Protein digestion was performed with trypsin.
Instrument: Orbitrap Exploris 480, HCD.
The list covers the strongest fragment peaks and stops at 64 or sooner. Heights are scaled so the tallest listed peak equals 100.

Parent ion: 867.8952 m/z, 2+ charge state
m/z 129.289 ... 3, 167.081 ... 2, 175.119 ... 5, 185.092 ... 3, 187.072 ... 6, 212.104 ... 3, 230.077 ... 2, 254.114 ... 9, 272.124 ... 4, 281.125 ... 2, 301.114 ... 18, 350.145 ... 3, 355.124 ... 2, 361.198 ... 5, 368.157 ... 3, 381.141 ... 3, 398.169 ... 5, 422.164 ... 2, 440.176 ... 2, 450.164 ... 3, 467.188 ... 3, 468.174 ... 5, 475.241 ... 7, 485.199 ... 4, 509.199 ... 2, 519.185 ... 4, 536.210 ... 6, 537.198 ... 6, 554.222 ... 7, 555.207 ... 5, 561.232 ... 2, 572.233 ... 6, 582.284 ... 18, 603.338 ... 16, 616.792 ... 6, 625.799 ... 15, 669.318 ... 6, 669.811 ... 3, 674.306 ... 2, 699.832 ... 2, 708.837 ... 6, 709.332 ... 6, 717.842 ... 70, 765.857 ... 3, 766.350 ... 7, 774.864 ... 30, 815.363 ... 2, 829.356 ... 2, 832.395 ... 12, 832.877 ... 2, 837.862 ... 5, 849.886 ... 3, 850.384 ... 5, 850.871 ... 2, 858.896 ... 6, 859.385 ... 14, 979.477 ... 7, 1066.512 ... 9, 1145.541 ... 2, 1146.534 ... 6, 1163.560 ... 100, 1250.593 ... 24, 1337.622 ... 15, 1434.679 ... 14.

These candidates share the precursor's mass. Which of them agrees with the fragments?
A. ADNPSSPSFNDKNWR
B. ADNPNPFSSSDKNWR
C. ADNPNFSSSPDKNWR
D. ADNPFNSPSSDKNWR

(A)

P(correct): 0.99
Fragment matches: y1 at 175.119; y2 at 361.198; y3 at 475.241; y4 at 603.338; y7 at 979.477; y8 at 1066.512; y9 at 1163.560; y9++ at 582.284; y10 at 1250.593; y10++ at 625.799; y11 at 1337.622; y11++ at 669.318; y12 at 1434.679; y12++ at 717.842; y13++ at 774.864; b2 at 187.072; b3 at 301.114; b4 at 398.169; b5 at 485.199; b6 at 572.233; y9-H2O at 1145.541; y9-NH3 at 1146.534; y10-H2O++ at 616.792; y12-H2O++ at 708.837; y12-NH3++ at 709.332; y13-H2O++ at 765.857; y13-NH3++ at 766.350; b4-NH3 at 381.141; b5-H2O at 467.188; b5-NH3 at 468.174; b6-H2O at 554.222; b6-NH3 at 555.207; precursor-H2O++ at 858.896; precursor-NH3++ at 859.385; internal PS-H2O at 167.081; internal PS at 185.092; internal NP at 212.104; internal DN at 230.077; internal PSS-H2O at 254.114; internal PSS at 272.124; internal PSFND at 561.232